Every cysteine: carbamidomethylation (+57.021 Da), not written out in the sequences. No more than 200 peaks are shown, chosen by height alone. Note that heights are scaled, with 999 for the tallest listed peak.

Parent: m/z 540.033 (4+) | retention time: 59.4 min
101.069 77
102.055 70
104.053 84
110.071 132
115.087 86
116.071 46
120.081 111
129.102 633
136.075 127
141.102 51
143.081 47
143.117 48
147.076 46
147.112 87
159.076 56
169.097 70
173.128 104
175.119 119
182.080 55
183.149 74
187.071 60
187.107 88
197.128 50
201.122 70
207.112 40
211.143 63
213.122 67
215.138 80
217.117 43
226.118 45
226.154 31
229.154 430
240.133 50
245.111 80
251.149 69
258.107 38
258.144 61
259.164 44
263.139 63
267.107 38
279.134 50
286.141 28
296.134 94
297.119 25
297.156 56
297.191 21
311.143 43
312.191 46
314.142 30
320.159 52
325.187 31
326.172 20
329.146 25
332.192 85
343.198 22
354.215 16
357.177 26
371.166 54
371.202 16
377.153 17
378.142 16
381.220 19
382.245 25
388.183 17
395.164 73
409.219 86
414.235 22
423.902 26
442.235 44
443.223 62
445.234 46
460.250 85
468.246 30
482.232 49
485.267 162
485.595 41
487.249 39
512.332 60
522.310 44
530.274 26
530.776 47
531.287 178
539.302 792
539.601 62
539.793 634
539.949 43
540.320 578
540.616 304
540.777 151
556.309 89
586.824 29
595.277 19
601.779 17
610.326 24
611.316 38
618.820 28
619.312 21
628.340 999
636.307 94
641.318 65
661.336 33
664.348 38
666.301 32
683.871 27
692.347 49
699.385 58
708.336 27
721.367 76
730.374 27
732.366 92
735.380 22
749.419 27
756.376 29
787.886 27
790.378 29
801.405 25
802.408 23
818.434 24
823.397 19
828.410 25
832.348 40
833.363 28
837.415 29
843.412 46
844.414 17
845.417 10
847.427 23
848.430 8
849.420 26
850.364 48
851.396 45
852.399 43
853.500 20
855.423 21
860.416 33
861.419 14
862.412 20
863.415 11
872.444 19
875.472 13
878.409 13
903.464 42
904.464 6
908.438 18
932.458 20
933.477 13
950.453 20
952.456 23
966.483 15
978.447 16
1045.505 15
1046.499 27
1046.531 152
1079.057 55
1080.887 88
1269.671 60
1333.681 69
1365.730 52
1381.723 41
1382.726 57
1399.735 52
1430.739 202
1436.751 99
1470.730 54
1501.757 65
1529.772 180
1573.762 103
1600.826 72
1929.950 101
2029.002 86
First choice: KVDAAANQGKKSEMAPAQGQK
Estimated confidence: confident
Modified residues: none | Intensity explained: 31% | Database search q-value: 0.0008 | Protein: Ribosome-binding protein 1 (Rrbp1, Q99PL5) | Position in protein: 792-812
Peak assignments: 102.055 -> E immonium | 104.053 -> M immonium | 129.102 -> y1-H2O | 147.112 -> y1 | 211.143 -> b2-NH3 | 240.133 -> int. APA | 258.107 -> int. DAA | 258.144 -> y2-NH3 | 286.141 -> int. VDA | 297.156 -> int. PAQ | 325.187 -> b3-H2O | 326.172 -> b3-NH3 | 329.146 -> int. DAAA | 332.192 -> y3 | 343.198 -> b3 | 357.177 -> int. VDAA | 371.166 -> int. ANQG | 414.235 -> b4 | 443.223 -> y4-NH3 | 460.250 -> y4 | 468.246 -> b5-NH3 | 482.232 -> int. PAQGQ | 485.267 -> b5 | 531.287 -> y5 | 556.309 -> b6 | 611.316 -> y6-NH3 | 628.340 -> y6 | 664.348 -> b13++ | 735.380 -> y14-H2O++ | 756.376 -> b15-H2O++ | 801.405 -> y15++ | 828.410 -> y16-NH3++ | 837.415 -> b9-H2O | 855.423 -> b9 | 872.444 -> y17++ | 1046.499 -> y10 | 1079.057 -> prec++ | 1470.730 -> y14-NH3 | 1529.772 -> b15 | 1929.950 -> y19 | 2029.002 -> y20

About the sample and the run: The material is from Mus musculus. Protease treatment was omitted before the peptides were measured. These spectra were measured on Q Exactive.